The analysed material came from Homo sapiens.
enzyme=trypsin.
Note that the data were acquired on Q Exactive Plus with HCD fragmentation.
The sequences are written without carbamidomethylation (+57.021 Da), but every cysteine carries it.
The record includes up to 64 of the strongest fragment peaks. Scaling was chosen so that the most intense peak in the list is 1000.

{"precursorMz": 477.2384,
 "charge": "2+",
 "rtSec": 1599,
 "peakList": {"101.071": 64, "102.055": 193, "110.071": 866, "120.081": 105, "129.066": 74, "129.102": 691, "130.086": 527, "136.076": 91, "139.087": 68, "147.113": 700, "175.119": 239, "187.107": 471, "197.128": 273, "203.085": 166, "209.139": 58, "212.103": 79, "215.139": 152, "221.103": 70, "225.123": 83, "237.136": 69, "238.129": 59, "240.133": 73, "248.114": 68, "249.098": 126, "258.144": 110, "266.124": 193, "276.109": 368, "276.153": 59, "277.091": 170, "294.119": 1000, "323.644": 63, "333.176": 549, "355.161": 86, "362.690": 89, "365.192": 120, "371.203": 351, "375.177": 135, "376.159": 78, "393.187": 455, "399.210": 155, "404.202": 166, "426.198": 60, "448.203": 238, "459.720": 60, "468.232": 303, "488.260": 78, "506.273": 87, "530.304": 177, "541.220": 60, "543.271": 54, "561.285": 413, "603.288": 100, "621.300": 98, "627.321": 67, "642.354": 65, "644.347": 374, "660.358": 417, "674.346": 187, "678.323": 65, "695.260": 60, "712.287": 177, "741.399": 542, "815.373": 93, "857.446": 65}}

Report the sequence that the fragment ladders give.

The neutral mass calculated from the precursor m/z 477.2384 and charge 2+ is 952.462 Da.

Reading from the C-terminal end, the y series starts at water plus a proton (19.018):
y1 147.113: +128.095 = K
y2 276.153: +129.040 = E
y3 333.176: +57.023 = G
y4 448.203: +115.027 = D
y5 561.285: +113.082 = L/I
y6 660.358: +99.073 = V
Delta mass, final y ion to intact peptide (MH+): 293.11 = unidentified residues

Series: b; read from: N-terminus; start: a proton (1.007):
b? 294.119: +293.112 = unidentified residues
b? 393.187: +99.068 = V
b? 506.273: +113.086 = L/I
b? 621.300: +115.027 = D
b? 678.323: +57.023 = G
Delta mass, final b ion to full peptide (MH+ minus water): 257.14 = a gap that fits A + W, or E + K, or R + T (order open)

The steps fix <293.112>VLDGEK, where a mass stands for residues that they leave open. Read L as L or I.

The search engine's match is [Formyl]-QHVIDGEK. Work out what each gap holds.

Gap 293.112 -> [Formyl]-QH (293.112)
Whole peptide: calculated 952.461 Da, measured 952.462.

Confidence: fairly confident, 85%
Annotation: 147.11 y1, 276.15 y2, 333.18 y3, 448.20 y4, 561.29 y5, 660.36 y6, 399.21 y7(2+), 294.12 b2, 393.19 b3, 506.27 b4, 621.30 b5, 678.32 b6, 129.10 y1-H2O, 130.09 y1-NH3, 258.14 y2-H2O, 543.27 y5-H2O, 276.11 b2-H2O, 277.09 b2-NH3, 375.18 b3-H2O, 376.16 b3-NH3, 488.26 b4-H2O, 603.29 b5-H2O, 129.07 a1, 266.12 a2, 365.19 a3, 468.23 precursor-H2O(2+), 209.14 HV-CO internal, 237.14 HV internal, 101.07 imm(Q), 102.06 imm(E), 110.07 imm(H)